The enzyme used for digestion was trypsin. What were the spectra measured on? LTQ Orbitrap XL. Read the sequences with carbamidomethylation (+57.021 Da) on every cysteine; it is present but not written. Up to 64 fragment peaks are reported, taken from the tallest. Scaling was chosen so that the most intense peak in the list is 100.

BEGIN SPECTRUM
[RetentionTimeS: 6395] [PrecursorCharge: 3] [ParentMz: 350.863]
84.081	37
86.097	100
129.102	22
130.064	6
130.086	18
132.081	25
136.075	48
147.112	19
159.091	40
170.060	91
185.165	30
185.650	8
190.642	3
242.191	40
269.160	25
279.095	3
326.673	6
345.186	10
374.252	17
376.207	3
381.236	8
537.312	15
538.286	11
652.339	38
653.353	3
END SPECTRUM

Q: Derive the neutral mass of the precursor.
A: 1049.567 Da, i.e. (m/z − 1.00728) × 3.

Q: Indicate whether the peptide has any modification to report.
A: No modification to report.

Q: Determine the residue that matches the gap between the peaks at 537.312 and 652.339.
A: The gap is 115.027, which matches aspartate (D), residue mass 115.027.

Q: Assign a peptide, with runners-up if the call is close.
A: WLVDYARK [99%]

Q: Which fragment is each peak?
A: 86.097 [Imm-L/I], 136.075 [Imm-Y], 159.091 [Imm-W], 652.339 [y5+], 84.081 [Imm-K-NH3], 269.160 [y4++], 129.102 [y1-H2O+], 147.112 [y1+], 130.086 [y1-NH3+], 374.252 [y3+], 537.312 [y4+], 345.186 [precursor-NH3+++], 326.673 [y5++], 376.207 [y6++], 279.095 [int(DY)]